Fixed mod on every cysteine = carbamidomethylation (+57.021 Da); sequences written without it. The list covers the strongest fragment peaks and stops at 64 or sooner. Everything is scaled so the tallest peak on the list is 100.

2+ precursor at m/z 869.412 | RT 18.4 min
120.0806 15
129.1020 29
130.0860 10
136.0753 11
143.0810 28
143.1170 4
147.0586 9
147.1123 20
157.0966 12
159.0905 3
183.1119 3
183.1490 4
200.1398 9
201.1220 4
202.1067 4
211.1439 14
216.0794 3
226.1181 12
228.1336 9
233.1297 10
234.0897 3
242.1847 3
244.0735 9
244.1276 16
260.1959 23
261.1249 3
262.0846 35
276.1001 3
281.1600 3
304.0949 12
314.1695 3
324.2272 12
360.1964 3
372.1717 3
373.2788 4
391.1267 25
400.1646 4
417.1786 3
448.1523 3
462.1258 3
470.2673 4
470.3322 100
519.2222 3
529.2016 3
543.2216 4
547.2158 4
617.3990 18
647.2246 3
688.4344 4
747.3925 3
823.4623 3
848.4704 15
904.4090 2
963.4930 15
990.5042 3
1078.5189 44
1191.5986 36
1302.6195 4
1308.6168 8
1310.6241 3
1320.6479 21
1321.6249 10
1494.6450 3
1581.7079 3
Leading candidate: not identified
Precursor neutral mass: 1736.809 Da

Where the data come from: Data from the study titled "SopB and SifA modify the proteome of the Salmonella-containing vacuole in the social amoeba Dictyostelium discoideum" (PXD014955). Species listed for the study: Dictyostelium discoideum and Salmonella enterica subsp. enterica serovar Typhimurium str. 14028S. Sample conditions: fraction: gel slice 7. The sample was digested using trypsin. Mass spectrometer Q Exactive, fragmentation HCD.